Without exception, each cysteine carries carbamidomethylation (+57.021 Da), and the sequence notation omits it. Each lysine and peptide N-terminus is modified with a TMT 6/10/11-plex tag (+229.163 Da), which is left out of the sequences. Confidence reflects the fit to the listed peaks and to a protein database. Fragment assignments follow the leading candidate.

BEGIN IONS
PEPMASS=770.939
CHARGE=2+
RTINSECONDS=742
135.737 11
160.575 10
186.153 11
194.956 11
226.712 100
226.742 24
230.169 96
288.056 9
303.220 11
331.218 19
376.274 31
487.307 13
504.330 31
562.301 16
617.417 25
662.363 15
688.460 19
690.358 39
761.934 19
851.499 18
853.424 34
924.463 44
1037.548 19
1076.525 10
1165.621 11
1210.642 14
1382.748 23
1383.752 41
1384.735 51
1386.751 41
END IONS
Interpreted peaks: 230.169: cleaved tag | 303.220: a1 | 331.218: b1 | 376.274: y1 | 487.307: y2-NH3 | 504.330: y2 | 562.301: b4 | 617.417: y3 | 662.363: a5 | 688.460: y4 | 690.358: b5 | 761.934: prec-H2O^2 | 851.499: y5 | 853.424: b6 | 924.463: b7 | 1037.548: b8 | 1165.621: b9 | 1210.642: y9
Candidate: TGSSQYAIQK
Posterior probability: 0.99
Modified residues: only the fixed ones
Calculated mass: 1539.8663 Da
Bond coverage: 7 of 9
Order not shown by the fragments: G2-S4

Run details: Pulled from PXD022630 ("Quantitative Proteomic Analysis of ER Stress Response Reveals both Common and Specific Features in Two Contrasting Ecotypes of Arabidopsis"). This sample is of Arabidopsis thaliana origin. Sample conditions: material: whole seedlings. The sample was digested using trypsin. Instrument: Q Exactive (fragmentation by HCD).